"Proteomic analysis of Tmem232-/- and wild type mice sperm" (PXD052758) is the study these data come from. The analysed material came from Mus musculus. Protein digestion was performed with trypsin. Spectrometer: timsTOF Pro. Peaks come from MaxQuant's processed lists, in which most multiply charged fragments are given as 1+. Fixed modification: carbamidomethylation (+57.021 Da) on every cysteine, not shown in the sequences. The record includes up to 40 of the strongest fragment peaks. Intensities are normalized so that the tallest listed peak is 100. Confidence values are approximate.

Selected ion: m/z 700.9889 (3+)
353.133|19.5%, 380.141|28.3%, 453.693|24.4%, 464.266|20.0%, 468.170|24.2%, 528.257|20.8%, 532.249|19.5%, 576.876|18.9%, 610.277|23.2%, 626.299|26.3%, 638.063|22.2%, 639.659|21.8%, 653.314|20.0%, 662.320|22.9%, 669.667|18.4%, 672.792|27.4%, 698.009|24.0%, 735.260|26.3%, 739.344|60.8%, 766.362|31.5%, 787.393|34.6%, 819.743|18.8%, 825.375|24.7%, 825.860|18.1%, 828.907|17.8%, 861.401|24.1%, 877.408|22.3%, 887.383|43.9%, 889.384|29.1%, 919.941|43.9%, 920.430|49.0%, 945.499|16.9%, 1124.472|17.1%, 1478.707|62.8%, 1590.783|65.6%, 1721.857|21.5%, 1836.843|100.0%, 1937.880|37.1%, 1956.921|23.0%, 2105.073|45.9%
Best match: YTDMLDIVSHTYGDTDVR (90%)
PTMs: none; Formula: C90H137N23O33S; Monoisotopic mass: 2099.9470 Da; Explained intensity: 34%; Bond coverage: 8 of 17; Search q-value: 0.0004; Species: Mus musculus; Neutral mass: 2099.945 Da
Interpreted peaks:
m/z 1836.84: y16+
m/z 1590.78: y14+
m/z 739.34: y13++
m/z 1937.88: y17+
m/z 787.39: y14-NH3++
m/z 380.14: b3+
m/z 825.38: y7+
m/z 861.40: y15++
m/z 662.32: y6+
m/z 532.25: y9++